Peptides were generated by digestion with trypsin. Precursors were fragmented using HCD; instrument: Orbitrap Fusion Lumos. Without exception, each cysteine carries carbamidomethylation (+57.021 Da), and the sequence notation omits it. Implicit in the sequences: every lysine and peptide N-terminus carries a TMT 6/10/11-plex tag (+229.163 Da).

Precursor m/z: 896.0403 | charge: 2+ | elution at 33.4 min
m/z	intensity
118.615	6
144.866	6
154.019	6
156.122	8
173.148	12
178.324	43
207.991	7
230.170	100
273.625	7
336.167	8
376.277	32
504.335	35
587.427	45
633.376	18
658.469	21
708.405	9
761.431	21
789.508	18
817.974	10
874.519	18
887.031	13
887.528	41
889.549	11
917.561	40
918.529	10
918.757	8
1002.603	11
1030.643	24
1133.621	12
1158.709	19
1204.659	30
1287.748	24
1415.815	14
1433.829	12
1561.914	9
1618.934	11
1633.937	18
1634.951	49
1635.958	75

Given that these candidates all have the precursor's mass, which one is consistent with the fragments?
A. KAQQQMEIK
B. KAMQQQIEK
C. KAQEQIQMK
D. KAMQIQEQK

The answer is D. Counting the matched b and y ions gives 7 for A, 10 for B, 7 for C and 16 for D.

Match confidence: 0.99
Fragment ions: tag ion at 230.17, y1 at 376.28, y2 at 504.34, b1 at 587.43, y3 at 633.38, b2 at 658.47, b8²⁺ at 708.41, y4 at 761.43, b3 at 789.51, y5 at 874.52, parent-H2O²⁺ at 887.03, parent-NH3²⁺ at 887.53, b4 at 917.56, b5 at 1030.64, y7 at 1133.62, b6 at 1158.71, y8 at 1204.66, b7 at 1287.75, b8 at 1415.82